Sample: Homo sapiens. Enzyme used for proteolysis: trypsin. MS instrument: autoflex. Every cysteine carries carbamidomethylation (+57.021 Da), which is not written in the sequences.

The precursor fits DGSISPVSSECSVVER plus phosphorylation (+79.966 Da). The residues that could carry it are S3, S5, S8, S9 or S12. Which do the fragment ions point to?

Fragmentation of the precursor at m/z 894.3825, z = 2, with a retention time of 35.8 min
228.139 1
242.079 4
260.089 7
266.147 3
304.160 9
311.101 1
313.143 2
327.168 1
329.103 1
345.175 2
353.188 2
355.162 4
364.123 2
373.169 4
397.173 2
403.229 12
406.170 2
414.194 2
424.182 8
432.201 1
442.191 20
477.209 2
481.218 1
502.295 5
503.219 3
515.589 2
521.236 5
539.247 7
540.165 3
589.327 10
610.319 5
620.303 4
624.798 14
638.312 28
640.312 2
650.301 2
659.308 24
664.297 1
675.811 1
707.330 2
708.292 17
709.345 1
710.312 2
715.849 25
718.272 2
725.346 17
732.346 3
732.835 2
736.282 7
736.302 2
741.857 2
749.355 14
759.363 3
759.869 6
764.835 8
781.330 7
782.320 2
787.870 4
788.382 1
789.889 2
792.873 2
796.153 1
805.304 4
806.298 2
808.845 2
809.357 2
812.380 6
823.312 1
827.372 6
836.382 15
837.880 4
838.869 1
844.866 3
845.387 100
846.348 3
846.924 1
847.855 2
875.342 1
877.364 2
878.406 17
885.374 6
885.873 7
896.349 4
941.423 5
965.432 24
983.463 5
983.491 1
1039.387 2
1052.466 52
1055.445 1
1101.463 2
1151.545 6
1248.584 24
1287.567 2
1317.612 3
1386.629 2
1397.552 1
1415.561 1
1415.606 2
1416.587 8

A fit to b3 at 260.089, y12++ at 708.292 and y13++ at 764.835 is obtained with S5 and not with S3. With the modification on S5 there is a fit to y11++ at 624.798, y9 at 1052.466 and y11 at 1248.584; with it on S8 there is not. Agreement with y8 at 965.432, y9 at 1052.466 and y11 at 1248.584 is found for S5 but not for S9. Site = S5; peptide = DGSIS(+79.97)PVSSECSVVER.

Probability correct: 0.99
Fragment assignments: 845.387 parent-H3PO4++, 1052.466 y9, 638.312 b7-H3PO4, 715.849 y13-H3PO4++, 659.308 y12-H3PO4++, 965.432 y8, 1248.584 y11, 442.191 b5-H3PO4, 725.346 b8-H3PO4, 708.292 y12++, 878.406 y7, 749.355 y6, 624.798 y11++, 403.229 y3, 589.327 y5, 304.160 y2, 764.835 y13++, 736.282 b7, 885.873 parent-NH3++, 539.247 b6-H3PO4, 260.089 b3, 1151.545 y10, 885.374 parent-H2O++, 812.380 b9-H3PO4, 941.423 b10-H3PO4, 502.295 y4, 355.162 b4-H2O, 373.169 b4, 805.304 b8-H2O, 787.870 y15-H3PO4++, 242.079 b3-H2O, 1317.612 y12-H3PO4, 540.165 b5, 759.363 y14-H3PO4++, 732.346 y6-NH3, 477.209 internal-IS(+79.97)PV, 1101.463 b11-H3PO4, 718.272 b7-H2O, 1415.606 y12, 364.123 internal-S(+79.97)PV, 345.175 a4, 1386.629 b14-H3PO4, 1039.387 b10, 1287.567 b13-H3PO4, 1397.552 y12-H2O, 823.312 b8